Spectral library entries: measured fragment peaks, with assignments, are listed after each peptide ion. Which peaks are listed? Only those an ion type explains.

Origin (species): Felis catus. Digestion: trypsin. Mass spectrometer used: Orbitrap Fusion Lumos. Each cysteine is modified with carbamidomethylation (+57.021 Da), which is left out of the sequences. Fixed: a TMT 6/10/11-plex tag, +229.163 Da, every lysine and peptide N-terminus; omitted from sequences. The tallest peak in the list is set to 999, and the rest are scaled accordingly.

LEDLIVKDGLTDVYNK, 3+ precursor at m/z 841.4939
136.075 42 Imm-Y
230.170 999 cleaved tag
315.259 157 a1
343.254 209 b1
376.276 287 y1
472.297 164 b2
473.294 66 y2-NH3
490.318 250 y2
587.324 754 b3
635.413 186 b7 2+
653.383 273 y3
692.926 824 b8 2+
700.408 338 b4
721.437 176 b9 2+
752.450 414 y4
777.979 158 b10 2+
785.496 56 a5
805.961 146 y10 2+
813.493 370 b5
828.504 64 b11 2+
835.490 189 parent-H2O 3+
846.486 47 y11-H2O 2+
855.495 180 y11 2+
867.477 165 y5
877.010 48 b12-H2O 2+
886.016 660 b12 2+
912.036 95 y12 2+
912.555 240 b6
935.551 144 b13 2+
968.526 109 y6
968.579 210 y13 2+
1017.083 74 b14 2+
1026.093 95 y14 2+
1074.103 69 b15 2+
1074.601 136 b15 2+ 13C
1081.610 76 y7
1090.614 146 y15 2+
1138.630 468 y8
1253.655 167 y9
1384.846 76 b8
1610.914 48 y10
Confidence in the match: very high

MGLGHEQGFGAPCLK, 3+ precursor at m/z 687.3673
101.071 166 Imm-Q
110.071 693 Imm-H
120.081 200 Imm-F
230.170 908 cleaved tag
258.091 212 int(PC)
363.202 338 b5 2+
373.725 234 y4 2+
376.277 719 y1
427.723 306 b6 2+
489.361 195 y2
491.749 340 b7 2+
520.264 934 b8 2+
588.338 655 b4
593.799 261 b9 2+
622.309 514 b10 2+
725.398 288 b5
746.444 999 y4
874.508 207 y6
Confidence in the match: very high

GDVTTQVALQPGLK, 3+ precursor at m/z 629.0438
101.071 56 Imm-Q
143.118 23 int(VA-CO)
155.081 30 int(PG)
157.133 29 int(AL-CO)
171.112 18 int(VA)
185.128 33 int(AL)
212.102 37 int(TQ-H2O)
230.113 60 int(TQ)
230.170 105 cleaved tag
242.149 28 int(LQ)
322.221 116 y4 2+
376.276 212 y1
402.219 63 b2
489.360 79 y2
501.284 117 b3
546.381 200 y3
584.324 43 b4-H2O
602.334 221 b4
643.434 999 y4
685.371 84 b5-H2O
703.382 99 b5
754.466 127 y5-NH3
771.495 32 y5
803.445 53 a6
813.428 65 b6-H2O
831.440 472 b6
884.576 42 y6
902.519 21 a7
930.509 152 b7
955.613 20 y7
1001.545 217 b8
1114.631 67 b9
1242.681 34 b10
Confidence in the match: very high

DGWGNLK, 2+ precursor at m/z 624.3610
230.169 999 cleaved tag
345.196 364 b1
376.275 475 y1
402.217 290 b2
489.358 289 y2
560.300 313 a3
588.297 223 b3
603.404 148 y3
615.353 194 parent-H2O 2+
615.846 250 parent-NH3 2+
645.318 115 b4
660.422 257 y4
731.365 93 a5
759.360 400 b5
844.447 168 a6
846.501 171 y5
872.441 212 b6
903.521 532 y6
Confidence in the match: very high

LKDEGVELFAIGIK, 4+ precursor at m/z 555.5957
120.080 652 Imm-F
143.118 38 int(IG-CO)
171.112 38 int(IG)
230.170 167 cleaved tag
343.254 49 b1
376.275 643 y1
390.201 136 int(ELF)
408.273 107 b3 2+
489.359 183 y2
546.381 654 y3
550.838 114 b6 2+
615.360 999 b7 2+
659.464 104 y4
671.902 938 b8 2+
730.500 60 y5
745.437 506 b9 2+
780.954 230 b10 2+
Confidence in the match: very high